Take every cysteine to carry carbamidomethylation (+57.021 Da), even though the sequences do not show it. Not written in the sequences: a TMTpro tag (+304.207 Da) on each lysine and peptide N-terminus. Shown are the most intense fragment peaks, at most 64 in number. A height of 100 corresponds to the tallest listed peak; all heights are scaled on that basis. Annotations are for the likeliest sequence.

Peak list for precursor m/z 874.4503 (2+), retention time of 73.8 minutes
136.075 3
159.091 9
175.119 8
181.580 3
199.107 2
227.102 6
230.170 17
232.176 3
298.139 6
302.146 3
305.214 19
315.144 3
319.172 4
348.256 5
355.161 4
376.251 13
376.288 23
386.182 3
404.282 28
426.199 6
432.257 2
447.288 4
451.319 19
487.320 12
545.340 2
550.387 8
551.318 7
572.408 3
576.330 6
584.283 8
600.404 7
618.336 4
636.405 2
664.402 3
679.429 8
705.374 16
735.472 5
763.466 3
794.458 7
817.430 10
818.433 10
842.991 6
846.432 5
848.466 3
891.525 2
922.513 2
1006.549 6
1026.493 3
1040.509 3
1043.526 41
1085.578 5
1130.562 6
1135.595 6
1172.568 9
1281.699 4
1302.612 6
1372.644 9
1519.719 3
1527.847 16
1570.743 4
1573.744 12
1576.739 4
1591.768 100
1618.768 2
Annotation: 175.119 is y1; 319.172 is y3; 432.257 is y4; 618.336 is y5; 817.430 is y8; 1043.526 is y10; 1172.568 is y11; 1372.644 is y13; 376.251 is b1; 447.288 is b2; 576.330 is b3; 705.374 is b4; 1130.562 is b9; 302.146 is y3-NH3; 1026.493 is y10-NH3; 348.256 is a1; 298.139 is internal PEA; 315.144 is internal GAW; 355.161 is internal PEAG; 386.182 is internal AGAW; 426.199 is internal PEAGA; 159.091 is imm(W); 305.214 is intact tag; 818.433 is y8 13C
Assignment: AAEEPEAGAWLGSR
How sure: 0.99
Other contenders: none found
Modifications: only the fixed ones
Molecular formula: C70[13C]7H119N19[15N]2O25
Error: -0.1 ppm
Species: Mus musculus
Precursor neutral mass: 1746.886 Da
Residues whose order the peaks leave open: P5-E6, A7-A9, G12-S13

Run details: Sample: Mus musculus. Sample details: material: chondrocytes; extract: total protein (unenriched); fraction: 04. The protein sample was treated with trypsin for digestion. Data acquired on Orbitrap Fusion Lumos.